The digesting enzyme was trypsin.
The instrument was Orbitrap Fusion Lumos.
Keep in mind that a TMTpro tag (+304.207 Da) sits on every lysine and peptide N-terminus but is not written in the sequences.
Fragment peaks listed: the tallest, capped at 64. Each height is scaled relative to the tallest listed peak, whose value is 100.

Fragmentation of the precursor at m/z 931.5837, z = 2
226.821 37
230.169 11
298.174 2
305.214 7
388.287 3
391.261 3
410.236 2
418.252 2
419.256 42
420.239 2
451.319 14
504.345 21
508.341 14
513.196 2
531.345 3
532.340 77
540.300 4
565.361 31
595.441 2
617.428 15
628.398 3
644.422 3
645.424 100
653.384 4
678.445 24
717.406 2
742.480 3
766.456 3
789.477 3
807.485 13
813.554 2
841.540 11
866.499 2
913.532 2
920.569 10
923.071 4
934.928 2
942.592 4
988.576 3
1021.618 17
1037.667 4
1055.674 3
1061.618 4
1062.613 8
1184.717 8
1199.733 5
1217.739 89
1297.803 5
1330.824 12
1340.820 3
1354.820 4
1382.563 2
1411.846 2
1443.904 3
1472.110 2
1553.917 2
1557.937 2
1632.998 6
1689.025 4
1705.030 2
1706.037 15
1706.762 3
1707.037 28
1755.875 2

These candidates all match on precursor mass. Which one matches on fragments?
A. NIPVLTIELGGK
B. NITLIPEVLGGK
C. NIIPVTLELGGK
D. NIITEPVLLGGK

The answer is NIIPVTLELGGK, option C. Match counts for b and y ions: 18 for A, 12 for B, 21 for C and 14 for D.

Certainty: 99%
What each peak is: {"645.424": "b3", "1217.739": "y9", "532.340": "b2", "419.256": "b1", "565.361": "y3", "678.445": "y4", "504.345": "a2", "1021.618": "y7", "617.428": "a3", "508.341": "y2", "451.319": "y1", "807.485": "y5", "1330.824": "y10", "841.540": "b5", "920.569": "y6", "1184.717": "b8", "305.214": "intact tag", "1199.733": "y9-H2O", "1297.803": "b9", "1037.667": "b7-H2O", "540.300": "internal PVTLE", "942.592": "b6", "923.071": "precursor-NH3++", "653.384": "internal PVTLEL", "1354.820": "b10", "1055.674": "b7", "1443.904": "y11", "391.261": "a1", "742.480": "b4", "789.477": "y5-H2O", "628.398": "b3-NH3", "298.174": "internal PVT", "1411.846": "b11", "813.554": "a5"}